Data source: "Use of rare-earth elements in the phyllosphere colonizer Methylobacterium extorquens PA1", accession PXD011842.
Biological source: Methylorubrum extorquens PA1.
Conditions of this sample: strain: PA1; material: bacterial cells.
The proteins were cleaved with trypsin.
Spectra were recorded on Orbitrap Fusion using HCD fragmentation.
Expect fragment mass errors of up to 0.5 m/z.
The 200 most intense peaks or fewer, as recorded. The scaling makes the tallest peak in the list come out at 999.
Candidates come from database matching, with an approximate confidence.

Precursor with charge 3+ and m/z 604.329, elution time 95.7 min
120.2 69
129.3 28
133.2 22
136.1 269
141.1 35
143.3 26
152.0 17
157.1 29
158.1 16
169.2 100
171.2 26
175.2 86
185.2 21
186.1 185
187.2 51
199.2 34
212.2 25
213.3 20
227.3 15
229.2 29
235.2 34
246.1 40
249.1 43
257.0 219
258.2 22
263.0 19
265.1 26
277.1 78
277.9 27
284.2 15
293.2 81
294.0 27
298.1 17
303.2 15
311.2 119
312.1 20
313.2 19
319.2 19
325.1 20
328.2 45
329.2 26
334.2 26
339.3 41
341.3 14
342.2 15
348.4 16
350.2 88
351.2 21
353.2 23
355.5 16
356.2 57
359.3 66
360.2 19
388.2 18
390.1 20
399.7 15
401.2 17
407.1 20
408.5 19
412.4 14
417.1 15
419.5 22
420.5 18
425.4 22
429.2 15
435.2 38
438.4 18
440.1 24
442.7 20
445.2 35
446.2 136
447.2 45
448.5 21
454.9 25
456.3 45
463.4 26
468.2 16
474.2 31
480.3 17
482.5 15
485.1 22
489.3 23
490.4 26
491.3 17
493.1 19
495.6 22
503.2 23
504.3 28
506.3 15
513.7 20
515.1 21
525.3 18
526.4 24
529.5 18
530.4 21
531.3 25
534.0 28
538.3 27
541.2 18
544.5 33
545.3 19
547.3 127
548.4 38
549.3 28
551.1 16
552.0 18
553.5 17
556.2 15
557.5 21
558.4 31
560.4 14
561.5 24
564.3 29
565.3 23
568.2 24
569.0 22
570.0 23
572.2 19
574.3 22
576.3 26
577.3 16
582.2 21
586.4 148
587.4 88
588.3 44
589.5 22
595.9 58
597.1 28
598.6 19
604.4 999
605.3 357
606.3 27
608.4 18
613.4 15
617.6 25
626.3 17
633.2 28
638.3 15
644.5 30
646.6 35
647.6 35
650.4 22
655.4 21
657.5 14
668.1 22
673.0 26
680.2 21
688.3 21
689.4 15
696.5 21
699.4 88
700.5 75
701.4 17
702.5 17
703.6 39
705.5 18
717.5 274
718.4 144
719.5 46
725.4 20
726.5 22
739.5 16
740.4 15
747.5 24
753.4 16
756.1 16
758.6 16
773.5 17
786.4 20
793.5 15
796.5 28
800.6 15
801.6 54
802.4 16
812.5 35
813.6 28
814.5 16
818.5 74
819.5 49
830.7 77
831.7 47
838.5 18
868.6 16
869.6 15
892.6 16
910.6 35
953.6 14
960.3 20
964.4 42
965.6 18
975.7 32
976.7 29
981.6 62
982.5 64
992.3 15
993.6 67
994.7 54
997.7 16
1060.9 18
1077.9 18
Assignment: ANAVYEGIYLLGTSIAR - firm
PTMs: none; Calculated monoisotopic mass: 1809.9625 Da; Protein: Argininosuccinate synthase (argG, A0A1S1P3R3); Position in protein: 88-104; Protein's organism: Methylorubrum extorquens; Observed mass: 1809.965 Da; Order taken from the database: A1-N2, Y5-G7, L11-G12
Peak labels: 136.1 = immonium Y; 175.2 = y1; 186.1 = b2; 246.1 = y2; 257.0 = b3; 356.2 = b4; 359.3 = y3; 360.2 = y3 M+1; 446.2 = y4; 447.2 = y4 M+1; 547.3 = y5; 548.4 = y5 M+1; 705.5 = b7; 717.5 = y7; 718.4 = y7 M+1; 818.5 = b8; 819.5 = b8 M+1; 981.6 = b9; 993.6 = y9; 994.7 = y9 M+1